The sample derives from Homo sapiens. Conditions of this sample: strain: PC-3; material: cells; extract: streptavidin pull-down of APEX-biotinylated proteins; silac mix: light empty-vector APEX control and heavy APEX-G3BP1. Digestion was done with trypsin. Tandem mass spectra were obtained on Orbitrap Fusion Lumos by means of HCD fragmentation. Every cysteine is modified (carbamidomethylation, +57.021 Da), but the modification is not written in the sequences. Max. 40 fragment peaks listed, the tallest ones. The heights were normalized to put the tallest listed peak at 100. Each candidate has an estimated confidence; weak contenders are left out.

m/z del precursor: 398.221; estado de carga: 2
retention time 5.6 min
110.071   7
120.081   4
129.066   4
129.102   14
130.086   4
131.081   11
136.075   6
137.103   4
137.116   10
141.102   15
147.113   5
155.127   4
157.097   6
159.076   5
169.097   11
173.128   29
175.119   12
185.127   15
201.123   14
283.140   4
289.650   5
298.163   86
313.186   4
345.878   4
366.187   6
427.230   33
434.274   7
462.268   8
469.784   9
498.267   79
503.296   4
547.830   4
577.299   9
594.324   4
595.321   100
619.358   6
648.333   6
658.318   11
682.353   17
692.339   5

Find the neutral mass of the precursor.
The neutral mass is 794.427 Da, from (m/z − 1.00728) × 2.

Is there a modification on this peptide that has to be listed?
Yes, as follows: a heavy SILAC label on R7.

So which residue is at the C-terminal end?
Residue: arginine (R).

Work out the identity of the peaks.
595.321 is y5, 298.163 is y5(2+), 498.267 is y4, 427.230 is y3, 173.128 is a2, 682.353 is y6, 185.127 is y1, 141.102 is int. PA-CO, 201.123 is b2, 169.097 is int. PA, 289.650 is y5-NH3(2+), 283.140 is int. PAN, 313.186 is y2

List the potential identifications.
* LSPANQR(+10)	99%

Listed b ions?
b2.